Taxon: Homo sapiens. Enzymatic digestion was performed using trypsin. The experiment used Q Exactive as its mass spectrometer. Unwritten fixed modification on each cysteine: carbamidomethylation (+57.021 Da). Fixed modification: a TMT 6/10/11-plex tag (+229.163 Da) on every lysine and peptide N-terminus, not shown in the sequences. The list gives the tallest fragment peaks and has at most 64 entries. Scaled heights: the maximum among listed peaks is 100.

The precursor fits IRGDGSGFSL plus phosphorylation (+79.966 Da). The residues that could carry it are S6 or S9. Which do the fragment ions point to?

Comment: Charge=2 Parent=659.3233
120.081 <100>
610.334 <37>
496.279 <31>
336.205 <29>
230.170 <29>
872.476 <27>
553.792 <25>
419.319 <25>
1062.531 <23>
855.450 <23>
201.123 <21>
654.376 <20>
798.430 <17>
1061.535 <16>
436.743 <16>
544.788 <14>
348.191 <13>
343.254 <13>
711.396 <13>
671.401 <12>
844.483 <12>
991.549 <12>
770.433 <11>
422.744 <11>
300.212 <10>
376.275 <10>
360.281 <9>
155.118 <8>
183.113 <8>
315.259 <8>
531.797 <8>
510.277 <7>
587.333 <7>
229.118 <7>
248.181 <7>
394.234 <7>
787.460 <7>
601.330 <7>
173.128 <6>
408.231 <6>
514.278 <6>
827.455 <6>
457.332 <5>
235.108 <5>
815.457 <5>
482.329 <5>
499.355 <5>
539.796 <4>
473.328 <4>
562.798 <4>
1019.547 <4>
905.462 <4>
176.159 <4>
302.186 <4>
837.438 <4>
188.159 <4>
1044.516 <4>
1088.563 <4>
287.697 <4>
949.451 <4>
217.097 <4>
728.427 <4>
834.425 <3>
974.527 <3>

It is on S9, making the peptide IRGDGSGFS[+79.9663]L. Placement on S9 fits b7^2+ at 436.743, b8^2+ at 510.277 and b7 at 872.476; placement on S6 does not.

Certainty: 0.99
Marked peaks: {"imm F": 120.081, "precursor-H3PO4^2+": 610.334, "intact tag": 230.170, "b7": 872.476, "b7-NH3": 855.450, "y2-H3PO4": 201.123, "b4-NH3": 654.376, "b6-NH3": 798.430, "b7^2+": 436.743, "b9-H3PO4^2+": 544.788, "y3-H3PO4": 348.191, "b1": 343.254, "b5-NH3": 711.396, "b4": 671.401, "a7": 844.483, "a8": 991.549, "a1": 315.259, "b8^2+": 510.277, "a6": 787.460, "b6^2+": 408.231, "b6": 815.457, "b2-NH3": 482.329, "b2": 499.355, "b8": 1019.547, "b9-H3PO4": 1088.563, "b5": 728.427}